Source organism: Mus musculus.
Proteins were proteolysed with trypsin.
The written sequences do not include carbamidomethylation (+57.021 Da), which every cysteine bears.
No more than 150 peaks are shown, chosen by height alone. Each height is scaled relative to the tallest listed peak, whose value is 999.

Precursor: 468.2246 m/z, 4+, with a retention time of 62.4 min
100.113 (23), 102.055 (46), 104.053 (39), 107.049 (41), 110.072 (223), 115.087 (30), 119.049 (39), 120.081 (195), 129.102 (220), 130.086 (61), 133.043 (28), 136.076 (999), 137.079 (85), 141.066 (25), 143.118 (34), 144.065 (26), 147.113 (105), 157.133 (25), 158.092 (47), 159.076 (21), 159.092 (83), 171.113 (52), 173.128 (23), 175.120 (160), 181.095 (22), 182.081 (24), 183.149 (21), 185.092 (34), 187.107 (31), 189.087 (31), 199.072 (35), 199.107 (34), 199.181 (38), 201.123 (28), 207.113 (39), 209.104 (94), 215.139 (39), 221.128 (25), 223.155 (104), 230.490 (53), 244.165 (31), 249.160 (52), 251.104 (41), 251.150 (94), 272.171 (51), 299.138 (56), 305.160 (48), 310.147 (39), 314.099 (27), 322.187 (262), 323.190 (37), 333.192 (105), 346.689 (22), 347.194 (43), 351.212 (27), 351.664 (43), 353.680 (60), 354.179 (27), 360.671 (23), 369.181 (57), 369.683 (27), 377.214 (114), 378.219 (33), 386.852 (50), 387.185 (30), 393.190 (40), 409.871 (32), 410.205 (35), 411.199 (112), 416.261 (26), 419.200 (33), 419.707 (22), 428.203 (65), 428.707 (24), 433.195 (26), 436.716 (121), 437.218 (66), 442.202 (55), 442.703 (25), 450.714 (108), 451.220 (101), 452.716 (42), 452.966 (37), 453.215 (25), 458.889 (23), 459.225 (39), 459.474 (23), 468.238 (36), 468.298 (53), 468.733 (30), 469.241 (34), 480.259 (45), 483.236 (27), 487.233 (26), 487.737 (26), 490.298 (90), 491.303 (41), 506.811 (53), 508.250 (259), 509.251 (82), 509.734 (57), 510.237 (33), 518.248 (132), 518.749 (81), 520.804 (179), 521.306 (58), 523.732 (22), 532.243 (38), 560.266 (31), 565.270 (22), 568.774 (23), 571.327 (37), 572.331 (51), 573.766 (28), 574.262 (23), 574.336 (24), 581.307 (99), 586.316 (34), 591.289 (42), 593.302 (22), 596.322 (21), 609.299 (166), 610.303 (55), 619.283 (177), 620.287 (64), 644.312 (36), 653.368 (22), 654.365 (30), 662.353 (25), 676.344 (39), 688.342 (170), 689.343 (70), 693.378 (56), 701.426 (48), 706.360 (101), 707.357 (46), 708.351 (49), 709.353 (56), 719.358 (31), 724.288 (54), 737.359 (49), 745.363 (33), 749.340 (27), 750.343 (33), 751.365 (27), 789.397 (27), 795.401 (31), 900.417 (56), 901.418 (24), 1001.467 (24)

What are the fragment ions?
102.055	immonium E
110.072	immonium H
120.081	immonium F
136.076	immonium Y
137.079	immonium Y 13C
141.066	internal-TG-H2O
158.092	y1-NH3
159.076	internal-TG
171.113	internal-TP-CO
175.120	y1
181.095	internal-TP-H2O
199.107	internal-TP
223.155	a2
251.150	b2
305.160	y2-NH3
322.187	y2
323.190	y2 13C
353.680	y6(2+)
354.179	y6(2+) 13C
360.671	b6-NH3(2+)
369.181	b6(2+)
369.683	b6(2+) 13C
442.202	b7-NH3(2+)
442.703	b7-NH3(2+) 13C
450.714	b7(2+)
508.250	y4
509.251	y4 13C
523.732	b8-NH3(2+)
532.243	b8(2+)
573.766	b9-H2O(2+)
574.262	b9-H2O(2+) 13C
591.289	y5-H2O
609.299	y5
610.303	y5 13C
688.342	y6-H2O
689.343	y6-H2O 13C
706.360	y6
707.357	y6 13C
737.359	b6
789.397	y7-H2O
900.417	b7
901.418	b7 13C

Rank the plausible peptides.
HIKENDYYTPTGEFR
Confidence in the match: 0.99

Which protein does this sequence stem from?
Dolichyl-diphosphooligosaccharide--protein glycosyltransferase subunit STT3A (Stt3a, P46978), residues 611 to 625.